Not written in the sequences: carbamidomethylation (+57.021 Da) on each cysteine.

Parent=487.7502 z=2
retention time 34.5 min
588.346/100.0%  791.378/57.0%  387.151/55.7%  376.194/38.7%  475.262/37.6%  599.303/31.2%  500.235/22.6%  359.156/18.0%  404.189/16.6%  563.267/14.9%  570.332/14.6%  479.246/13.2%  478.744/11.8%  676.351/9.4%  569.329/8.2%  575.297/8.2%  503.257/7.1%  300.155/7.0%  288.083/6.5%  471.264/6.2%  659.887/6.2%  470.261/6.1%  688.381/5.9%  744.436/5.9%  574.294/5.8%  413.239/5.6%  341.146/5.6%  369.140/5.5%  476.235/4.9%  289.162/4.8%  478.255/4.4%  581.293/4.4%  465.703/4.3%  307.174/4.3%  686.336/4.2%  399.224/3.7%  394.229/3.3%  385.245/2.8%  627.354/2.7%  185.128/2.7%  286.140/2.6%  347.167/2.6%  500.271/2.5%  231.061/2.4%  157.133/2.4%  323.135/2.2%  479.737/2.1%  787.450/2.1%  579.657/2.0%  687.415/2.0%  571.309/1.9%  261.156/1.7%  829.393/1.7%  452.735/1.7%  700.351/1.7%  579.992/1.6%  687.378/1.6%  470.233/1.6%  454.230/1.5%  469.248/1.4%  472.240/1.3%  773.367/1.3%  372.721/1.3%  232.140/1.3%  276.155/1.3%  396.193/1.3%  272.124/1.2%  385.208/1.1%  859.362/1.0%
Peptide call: DDGVLVSNR
How sure: 0.99
Molecular formula: C39H67N13O16
Calculated mass: 973.4829 Da
Error: +3.0 ppm
Bonds covered: 6 of 8
Precursor neutral mass: 973.486 Da
Residues whose order the peaks leave open: N8-R9
Peak labels:
* 231.061 = b2
* 272.124 = int(DGV)
* 288.083 = b3
* 289.162 = y2
* 359.156 = a4
* 369.140 = b4-H2O
* 372.721 = y7++
* 376.194 = y3
* 385.208 = int(DGVL)
* 387.151 = b4
* 472.240 = a5
* 475.262 = y4
* 478.744 = parent-H2O++
* 479.246 = parent-H2O++ M+1
* 500.235 = b5
* 570.332 = y5-H2O
* 571.309 = a6
* 581.293 = b6-H2O
* 588.346 = y5
* 599.303 = b6
* 686.336 = b7
* 687.415 = y6
* 744.436 = y7

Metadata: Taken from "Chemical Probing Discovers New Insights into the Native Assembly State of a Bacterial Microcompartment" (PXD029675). The analysed material came from Salmonella enterica subsp. enterica serovar Typhimurium str. LT2. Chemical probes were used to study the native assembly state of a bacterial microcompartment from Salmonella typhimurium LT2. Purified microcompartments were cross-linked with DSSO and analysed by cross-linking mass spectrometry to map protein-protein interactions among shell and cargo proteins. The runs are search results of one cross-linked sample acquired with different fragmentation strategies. Microcompartments cross-linked with DSSO (1 h, room temperature), quenched with DTT, S-Trap trypsin digestion; Orbitrap Fusion Lumos with ETD, MS2 or MS2-MS3 acquisition for cross-link identification. Experimental condition: strain: LT2; treatment: DSSO cross-linker. enzyme=trypsin. Tandem mass spectra were obtained on Orbitrap Fusion Lumos by means of CID fragmentation.